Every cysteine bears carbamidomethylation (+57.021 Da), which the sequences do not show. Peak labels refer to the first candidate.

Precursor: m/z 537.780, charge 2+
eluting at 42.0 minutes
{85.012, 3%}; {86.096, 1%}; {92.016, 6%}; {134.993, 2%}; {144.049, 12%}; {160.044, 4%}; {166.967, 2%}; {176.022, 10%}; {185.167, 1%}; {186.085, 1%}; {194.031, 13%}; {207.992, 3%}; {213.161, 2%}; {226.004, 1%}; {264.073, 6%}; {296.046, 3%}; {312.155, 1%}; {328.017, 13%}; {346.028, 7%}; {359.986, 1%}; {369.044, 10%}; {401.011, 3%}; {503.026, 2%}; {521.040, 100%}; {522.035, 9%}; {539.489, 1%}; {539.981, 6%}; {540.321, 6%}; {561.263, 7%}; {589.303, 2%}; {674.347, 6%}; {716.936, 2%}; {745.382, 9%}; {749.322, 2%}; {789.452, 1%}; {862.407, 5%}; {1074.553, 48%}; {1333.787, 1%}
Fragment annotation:
ion	m/z
y6	745.382
y4	561.263
y5	674.347
imm L/I	86.096
b3-H2O	312.155
Assignment: ESIALEEQR
Reliability: 0.90
Modifications: none | Molecular formula: C44H75N13O18 | Matched intensity: 8% | Source protein: tRNA uridine 5-carboxymethylaminomethyl modification enzyme MnmG (mnmG, A0A5E7DA71) | Position in protein: 473-481 | Organism: Pseudomonas fluorescens | Observed mass: 1073.545 Da

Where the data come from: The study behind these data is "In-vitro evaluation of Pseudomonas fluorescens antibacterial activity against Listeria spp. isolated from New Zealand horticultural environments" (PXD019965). The sample is from Pseudomonas fluorescens. Cultures grown 24 h in BHI broth, pelleted; whole-cell lysates urea-denatured, cysteines alkylated with iodoacetamide, trypsin digested; nanoLC-MS/MS on TripleTOF 6600 with information-dependent acquisition, ProteinPilot search against UniProt P. fluorescens. Experimental condition: material: cells; medium: BHI broth; time: 24 h growth; extract: whole-cell lysate, tryptic digest. The sample was digested using trypsin. Instrument of acquisition: TripleTOF 6600.